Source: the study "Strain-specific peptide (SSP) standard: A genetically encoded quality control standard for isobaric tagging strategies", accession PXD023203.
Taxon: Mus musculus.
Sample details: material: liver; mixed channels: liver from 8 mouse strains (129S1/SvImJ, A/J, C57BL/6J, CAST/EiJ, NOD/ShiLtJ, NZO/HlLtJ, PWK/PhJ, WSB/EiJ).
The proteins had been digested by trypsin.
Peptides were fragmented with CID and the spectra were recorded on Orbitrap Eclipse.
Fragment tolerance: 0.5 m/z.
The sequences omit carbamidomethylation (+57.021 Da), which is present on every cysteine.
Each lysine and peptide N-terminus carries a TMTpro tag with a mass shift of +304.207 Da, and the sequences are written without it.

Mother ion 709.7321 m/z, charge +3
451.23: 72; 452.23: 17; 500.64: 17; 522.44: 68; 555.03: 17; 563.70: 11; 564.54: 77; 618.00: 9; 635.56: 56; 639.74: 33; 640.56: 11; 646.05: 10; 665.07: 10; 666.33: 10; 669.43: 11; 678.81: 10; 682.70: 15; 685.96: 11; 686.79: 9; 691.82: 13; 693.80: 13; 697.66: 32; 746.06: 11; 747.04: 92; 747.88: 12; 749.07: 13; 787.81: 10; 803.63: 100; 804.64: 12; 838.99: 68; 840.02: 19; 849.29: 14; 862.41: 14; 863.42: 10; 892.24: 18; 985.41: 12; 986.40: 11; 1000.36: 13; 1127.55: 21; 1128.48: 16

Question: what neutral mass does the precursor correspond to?
First m/z − 1.00728, then × 3: 2126.174 Da.

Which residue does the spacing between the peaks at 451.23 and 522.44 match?
The gap comes to 71.21. The residue that fits is alanine (A), residue mass 71.04.

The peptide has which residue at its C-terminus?
Lysine, i.e. K.

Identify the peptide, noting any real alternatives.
{"SELGASSENVDVIAK": "99%"}

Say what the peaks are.
y1: 451.23
y1 M+1: 452.23
y2: 522.44
y3: 635.56
b10++ or y9++: 639.74
b11++: 697.66
b12++: 747.04
b13++: 803.63
b14++: 838.99
b6 or y5: 849.29

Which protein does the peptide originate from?
Nondiscriminating glutamyl-tRNA synthetase EARS2, mitochondrial (Ears2, Q9CXJ1), residues 433 to 447.

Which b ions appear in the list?
b11, b12, b13 and b14.